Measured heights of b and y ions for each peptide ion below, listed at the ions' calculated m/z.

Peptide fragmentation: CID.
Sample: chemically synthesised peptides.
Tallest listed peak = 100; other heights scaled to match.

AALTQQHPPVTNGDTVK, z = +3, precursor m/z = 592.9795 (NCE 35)
productMz:231.63 relInt:1 assignment:y4 2+
productMz:246.18 relInt:1 assignment:y2
productMz:256.17 relInt:5 assignment:b3
productMz:260.14 relInt:1 assignment:y5 2+
productMz:347.23 relInt:2 assignment:y3
productMz:357.21 relInt:5 assignment:b4
productMz:367.69 relInt:1 assignment:y7 2+
productMz:375.70 relInt:1 assignment:b7 2+
productMz:417.22 relInt:1 assignment:y8 2+
productMz:424.22 relInt:1 assignment:b8 2+
productMz:462.26 relInt:1 assignment:y4
productMz:465.75 relInt:2 assignment:y9 2+
productMz:472.75 relInt:1 assignment:b9 2+
productMz:485.27 relInt:5 assignment:b5
productMz:514.27 relInt:19 assignment:y10 2+
productMz:519.28 relInt:2 assignment:y5
productMz:522.29 relInt:4 assignment:b10 2+
productMz:572.81 relInt:4 assignment:b11 2+
productMz:582.80 relInt:11 assignment:y11 2+
productMz:613.33 relInt:2 assignment:b6
productMz:633.32 relInt:2 assignment:y6
productMz:646.83 relInt:19 assignment:y12 2+
productMz:658.34 relInt:1 assignment:b13 2+
productMz:710.86 relInt:15 assignment:y13 2+
productMz:715.85 relInt:2 assignment:b14 2+
productMz:734.37 relInt:7 assignment:y7
productMz:750.39 relInt:3 assignment:b7
productMz:761.39 relInt:100 assignment:y14 2+
productMz:766.38 relInt:3 assignment:b15 2+
productMz:815.91 relInt:1 assignment:b16 2+
productMz:817.93 relInt:70 assignment:y15 2+
productMz:833.44 relInt:1 assignment:y8
productMz:847.44 relInt:1 assignment:b8
productMz:853.45 relInt:2 assignment:y16 2+
productMz:930.49 relInt:2 assignment:y9
productMz:944.49 relInt:1 assignment:b9
productMz:1027.54 relInt:3 assignment:y10
productMz:1043.56 relInt:1 assignment:b10
productMz:1144.61 relInt:1 assignment:b11
productMz:1164.60 relInt:1 assignment:y11
productMz:1258.65 relInt:1 assignment:b12
productMz:1292.66 relInt:1 assignment:y12

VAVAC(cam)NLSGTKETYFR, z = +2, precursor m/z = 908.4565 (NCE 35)
productMz:270.18 relInt:4 assignment:b3
productMz:322.19 relInt:8 assignment:y2
productMz:341.22 relInt:5 assignment:b4
productMz:485.25 relInt:13 assignment:y3
productMz:501.25 relInt:13 assignment:b5
productMz:501.26 relInt:13 assignment:y8 2+
productMz:551.29 relInt:2 assignment:b11 2+
productMz:586.30 relInt:42 assignment:y4
productMz:601.31 relInt:4 assignment:y10 2+
productMz:615.29 relInt:6 assignment:b6
productMz:658.34 relInt:5 assignment:y11 2+
productMz:666.33 relInt:7 assignment:b13 2+
productMz:715.34 relInt:36 assignment:y5
productMz:728.38 relInt:11 assignment:b7
productMz:738.35 relInt:39 assignment:y12 2+
productMz:747.87 relInt:1 assignment:b14 2+
productMz:773.87 relInt:75 assignment:y13 2+
productMz:815.41 relInt:13 assignment:b8
productMz:821.40 relInt:2 assignment:b15 2+
productMz:823.40 relInt:89 assignment:y14 2+
productMz:843.44 relInt:32 assignment:y6
productMz:858.92 relInt:29 assignment:y15 2+
productMz:872.43 relInt:21 assignment:b9
productMz:944.48 relInt:20 assignment:y7
productMz:973.48 relInt:4 assignment:b10
productMz:1001.51 relInt:48 assignment:y8
productMz:1088.54 relInt:100 assignment:y9
productMz:1101.57 relInt:9 assignment:b11
productMz:1201.62 relInt:21 assignment:y10
productMz:1230.61 relInt:28 assignment:b12
productMz:1315.66 relInt:57 assignment:y11
productMz:1331.66 relInt:9 assignment:b13
productMz:1475.69 relInt:17 assignment:y12
productMz:1494.73 relInt:4 assignment:b14
productMz:1546.73 relInt:23 assignment:y13
productMz:1641.79 relInt:10 assignment:b15
productMz:1645.80 relInt:1 assignment:y14
productMz:1716.84 relInt:2 assignment:y15

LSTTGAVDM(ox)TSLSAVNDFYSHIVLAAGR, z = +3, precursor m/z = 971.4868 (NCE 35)
productMz:302.17 relInt:1 assignment:b3
productMz:303.18 relInt:4 assignment:y3
productMz:350.23 relInt:2 assignment:y7 2+
productMz:374.21 relInt:9 assignment:y4
productMz:403.22 relInt:7 assignment:b4
productMz:418.76 relInt:6 assignment:y8 2+
productMz:460.24 relInt:11 assignment:b5
productMz:462.27 relInt:4 assignment:y9 2+
productMz:487.30 relInt:11 assignment:y5
productMz:531.28 relInt:13 assignment:b6
productMz:543.81 relInt:9 assignment:y10 2+
productMz:586.37 relInt:22 assignment:y6
productMz:617.34 relInt:21 assignment:y11 2+
productMz:630.35 relInt:21 assignment:b7
productMz:674.85 relInt:12 assignment:y12 2+
productMz:699.45 relInt:18 assignment:y7
productMz:731.88 relInt:15 assignment:y13 2+
productMz:745.37 relInt:24 assignment:b8
productMz:781.41 relInt:21 assignment:y14 2+
productMz:816.93 relInt:40 assignment:y15 2+
productMz:860.44 relInt:86 assignment:y16 2+
productMz:923.54 relInt:25 assignment:y9
productMz:960.50 relInt:85 assignment:y18 2+
productMz:993.46 relInt:14 assignment:b10
productMz:1011.03 relInt:100 assignment:y19 2+
productMz:1080.49 relInt:6 assignment:b11
productMz:1086.61 relInt:20 assignment:y10
productMz:1107.50 relInt:7 assignment:b21 2+
productMz:1193.57 relInt:20 assignment:b12
productMz:1233.67 relInt:17 assignment:y11
productMz:1270.12 relInt:14 assignment:b24 2+
productMz:1280.60 relInt:14 assignment:b13
productMz:1305.64 relInt:17 assignment:b25 2+
productMz:1306.14 relInt:17 assignment:y25 2+
productMz:1341.16 relInt:14 assignment:b26 2+
productMz:1348.70 relInt:9 assignment:y12
productMz:1351.64 relInt:22 assignment:b14
productMz:1400.18 relInt:15 assignment:y27 2+
productMz:1450.71 relInt:3 assignment:b15
productMz:1462.74 relInt:13 assignment:y13
productMz:1561.81 relInt:5 assignment:y14
productMz:1564.75 relInt:2 assignment:b16
productMz:1632.85 relInt:2 assignment:y15
productMz:1679.78 relInt:4 assignment:b17
productMz:1719.88 relInt:1 assignment:y16
productMz:1832.97 relInt:1 assignment:y17
productMz:1920.00 relInt:1 assignment:y18

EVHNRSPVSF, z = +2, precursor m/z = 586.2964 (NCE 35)
productMz:166.09 relInt:1 assignment:y1
productMz:229.12 relInt:1 assignment:b2
productMz:253.12 relInt:25 assignment:y2
productMz:352.19 relInt:1 assignment:y3
productMz:362.18 relInt:2 assignment:b6 2+
productMz:366.18 relInt:9 assignment:b3
productMz:410.71 relInt:15 assignment:b7 2+
productMz:449.24 relInt:19 assignment:y4
productMz:460.24 relInt:100 assignment:b8 2+
productMz:472.24 relInt:85 assignment:y8 2+
productMz:480.22 relInt:4 assignment:b4
productMz:503.76 relInt:79 assignment:b9 2+
productMz:521.78 relInt:21 assignment:y9 2+
productMz:536.27 relInt:11 assignment:y5
productMz:636.32 relInt:11 assignment:b5
productMz:692.37 relInt:10 assignment:y6
productMz:723.35 relInt:24 assignment:b6
productMz:806.42 relInt:29 assignment:y7
productMz:820.41 relInt:1 assignment:b7
productMz:919.47 relInt:22 assignment:b8
productMz:943.47 relInt:6 assignment:y8
productMz:1006.51 relInt:3 assignment:b9

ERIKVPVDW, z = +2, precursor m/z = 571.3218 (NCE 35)
productMz:205.10 relInt:2 assignment:y1
productMz:264.17 relInt:1 assignment:b4 2+
productMz:286.15 relInt:3 assignment:b2
productMz:313.70 relInt:2 assignment:b5 2+
productMz:320.12 relInt:20 assignment:y2
productMz:362.23 relInt:5 assignment:b6 2+
productMz:372.21 relInt:1 assignment:y6 2+
productMz:399.24 relInt:2 assignment:b3
productMz:411.76 relInt:17 assignment:b7 2+
productMz:469.28 relInt:100 assignment:b8 2+
productMz:506.80 relInt:28 assignment:y8 2+
productMz:516.25 relInt:38 assignment:y4
productMz:527.33 relInt:11 assignment:b4
productMz:615.31 relInt:5 assignment:y5
productMz:626.40 relInt:46 assignment:b5
productMz:723.45 relInt:3 assignment:b6
productMz:743.41 relInt:1 assignment:y6
productMz:822.52 relInt:22 assignment:b7
productMz:856.49 relInt:2 assignment:y7
productMz:937.55 relInt:7 assignment:b8
productMz:1012.59 relInt:1 assignment:y8

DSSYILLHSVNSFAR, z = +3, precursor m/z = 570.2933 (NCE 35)
productMz:175.12 relInt:2 assignment:y1
productMz:197.12 relInt:1 assignment:y3 2+
productMz:203.07 relInt:3 assignment:b2
productMz:240.63 relInt:1 assignment:y4 2+
productMz:246.16 relInt:2 assignment:y2
productMz:290.10 relInt:1 assignment:b3
productMz:297.65 relInt:4 assignment:y5 2+
productMz:347.19 relInt:1 assignment:y6 2+
productMz:390.70 relInt:1 assignment:y7 2+
productMz:393.22 relInt:4 assignment:y3
productMz:453.16 relInt:4 assignment:b4
productMz:459.23 relInt:12 assignment:y8 2+
productMz:465.24 relInt:4 assignment:b8 2+
productMz:480.26 relInt:7 assignment:y4
productMz:508.76 relInt:4 assignment:b9 2+
productMz:515.78 relInt:11 assignment:y9 2+
productMz:558.29 relInt:100 assignment:b10 2+
productMz:594.30 relInt:60 assignment:y5
productMz:615.31 relInt:4 assignment:b11 2+
productMz:628.86 relInt:28 assignment:y11 2+
productMz:658.83 relInt:4 assignment:b12 2+
productMz:679.33 relInt:3 assignment:b6
productMz:693.37 relInt:2 assignment:y6
productMz:732.36 relInt:1 assignment:b13 2+
productMz:753.91 relInt:46 assignment:y13 2+
productMz:767.88 relInt:1 assignment:b14 2+
productMz:780.40 relInt:5 assignment:y7
productMz:792.41 relInt:3 assignment:b7
productMz:797.42 relInt:1 assignment:y14 2+
productMz:917.46 relInt:1 assignment:y8
productMz:929.47 relInt:2 assignment:b8
productMz:1016.50 relInt:3 assignment:b9
productMz:1115.57 relInt:3 assignment:b10
productMz:1143.63 relInt:1 assignment:y10

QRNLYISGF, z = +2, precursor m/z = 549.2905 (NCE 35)
productMz:166.09 relInt:36 assignment:y1
productMz:223.11 relInt:21 assignment:y2
productMz:285.17 relInt:4 assignment:b2
productMz:310.14 relInt:47 assignment:y3
productMz:338.18 relInt:1 assignment:b5 2+
productMz:399.21 relInt:2 assignment:b3
productMz:423.22 relInt:23 assignment:y4
productMz:438.24 relInt:16 assignment:b7 2+
productMz:466.75 relInt:70 assignment:b8 2+
productMz:485.26 relInt:1 assignment:y8 2+
productMz:512.29 relInt:25 assignment:b4
productMz:586.29 relInt:13 assignment:y5
productMz:675.36 relInt:33 assignment:b5
productMz:699.37 relInt:1 assignment:y6
productMz:788.44 relInt:100 assignment:b6
productMz:813.41 relInt:2 assignment:y7
productMz:875.47 relInt:31 assignment:b7
productMz:932.49 relInt:54 assignment:b8
productMz:969.52 relInt:1 assignment:y8

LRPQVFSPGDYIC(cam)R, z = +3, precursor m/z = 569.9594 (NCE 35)
productMz:175.12 relInt:1 assignment:y1
productMz:224.62 relInt:1 assignment:y3 2+
productMz:248.16 relInt:1 assignment:b4 2+
productMz:270.19 relInt:4 assignment:b2
productMz:297.69 relInt:2 assignment:b5 2+
productMz:306.15 relInt:1 assignment:y4 2+
productMz:335.15 relInt:4 assignment:y2
productMz:363.67 relInt:1 assignment:y5 2+
productMz:367.25 relInt:1 assignment:b3
productMz:371.22 relInt:12 assignment:b6 2+
productMz:392.18 relInt:2 assignment:y6 2+
productMz:414.74 relInt:33 assignment:b7 2+
productMz:440.70 relInt:100 assignment:y7 2+
productMz:448.23 relInt:7 assignment:y3
productMz:463.27 relInt:6 assignment:b8 2+
productMz:484.22 relInt:25 assignment:y8 2+
productMz:491.78 relInt:3 assignment:b9 2+
productMz:495.30 relInt:3 assignment:b4
productMz:549.29 relInt:7 assignment:b10 2+
productMz:594.37 relInt:12 assignment:b5
productMz:607.29 relInt:1 assignment:y10 2+
productMz:611.30 relInt:6 assignment:y4
productMz:630.82 relInt:7 assignment:b11 2+
productMz:671.32 relInt:1 assignment:y11 2+
productMz:687.36 relInt:3 assignment:b12 2+
productMz:719.84 relInt:7 assignment:y12 2+
productMz:726.32 relInt:4 assignment:y5
productMz:741.44 relInt:13 assignment:b6
productMz:767.38 relInt:2 assignment:b13 2+
productMz:783.35 relInt:9 assignment:y6
productMz:828.47 relInt:36 assignment:b7
productMz:880.40 relInt:26 assignment:y7
productMz:925.53 relInt:1 assignment:b8
productMz:967.43 relInt:8 assignment:y8
productMz:982.55 relInt:1 assignment:b9
productMz:1097.57 relInt:1 assignment:b10
productMz:1114.50 relInt:1 assignment:y9
productMz:1260.64 relInt:1 assignment:b11

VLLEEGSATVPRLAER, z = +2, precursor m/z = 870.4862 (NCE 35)
productMz:304.16 relInt:1 assignment:y2
productMz:326.24 relInt:2 assignment:b3
productMz:375.20 relInt:9 assignment:y3
productMz:455.29 relInt:5 assignment:b4
productMz:471.28 relInt:7 assignment:y8 2+
productMz:488.28 relInt:14 assignment:y4
productMz:506.80 relInt:6 assignment:y9 2+
productMz:550.31 relInt:10 assignment:y10 2+
productMz:578.83 relInt:100 assignment:y11 2+
productMz:584.33 relInt:7 assignment:b5
productMz:626.85 relInt:2 assignment:b12 2+
productMz:641.35 relInt:5 assignment:b6
productMz:643.35 relInt:79 assignment:y12 2+
productMz:644.38 relInt:10 assignment:y5
productMz:683.39 relInt:4 assignment:b13 2+
productMz:707.87 relInt:12 assignment:y13 2+
productMz:728.38 relInt:2 assignment:b7
productMz:741.44 relInt:45 assignment:y6
productMz:764.41 relInt:19 assignment:y14 2+
productMz:783.43 relInt:5 assignment:b15 2+
productMz:799.42 relInt:10 assignment:b8
productMz:840.51 relInt:27 assignment:y7
productMz:900.47 relInt:3 assignment:b9
productMz:941.55 relInt:7 assignment:y8
productMz:1012.59 relInt:4 assignment:y9
productMz:1096.59 relInt:11 assignment:b11
productMz:1099.62 relInt:4 assignment:y10
productMz:1156.64 relInt:10 assignment:y11
productMz:1252.69 relInt:10 assignment:b12
productMz:1285.69 relInt:4 assignment:y12
productMz:1365.77 relInt:5 assignment:b13
productMz:1414.73 relInt:3 assignment:y13
productMz:1436.81 relInt:4 assignment:b14
productMz:1565.85 relInt:61 assignment:b15

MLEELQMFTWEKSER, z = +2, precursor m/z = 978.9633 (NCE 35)
productMz:304.16 relInt:1 assignment:y2
productMz:374.17 relInt:8 assignment:b3
productMz:391.19 relInt:16 assignment:y3
productMz:468.23 relInt:1 assignment:y7 2+
productMz:503.22 relInt:13 assignment:b4
productMz:519.29 relInt:32 assignment:y4
productMz:607.29 relInt:2 assignment:y9 2+
productMz:616.30 relInt:10 assignment:b5
productMz:648.33 relInt:28 assignment:y5
productMz:671.32 relInt:6 assignment:y10 2+
productMz:727.86 relInt:25 assignment:y11 2+
productMz:744.36 relInt:13 assignment:b6
productMz:783.87 relInt:14 assignment:b12 2+
productMz:792.38 relInt:35 assignment:y12 2+
productMz:827.39 relInt:2 assignment:b13 2+
productMz:834.41 relInt:47 assignment:y6
productMz:856.90 relInt:48 assignment:y13 2+
productMz:875.40 relInt:15 assignment:b7
productMz:913.44 relInt:17 assignment:y14 2+
productMz:935.46 relInt:79 assignment:y7
productMz:1022.47 relInt:7 assignment:b8
productMz:1082.53 relInt:93 assignment:y8
productMz:1123.52 relInt:7 assignment:b9
productMz:1213.57 relInt:100 assignment:y9
productMz:1309.60 relInt:4 assignment:b10
productMz:1341.63 relInt:74 assignment:y10
productMz:1438.64 relInt:6 assignment:b11
productMz:1454.71 relInt:23 assignment:y11
productMz:1566.73 relInt:3 assignment:b12
productMz:1583.75 relInt:7 assignment:y12
productMz:1653.77 relInt:2 assignment:b13
productMz:1712.79 relInt:5 assignment:y13
productMz:1782.81 relInt:6 assignment:b14
productMz:1825.88 relInt:1 assignment:y14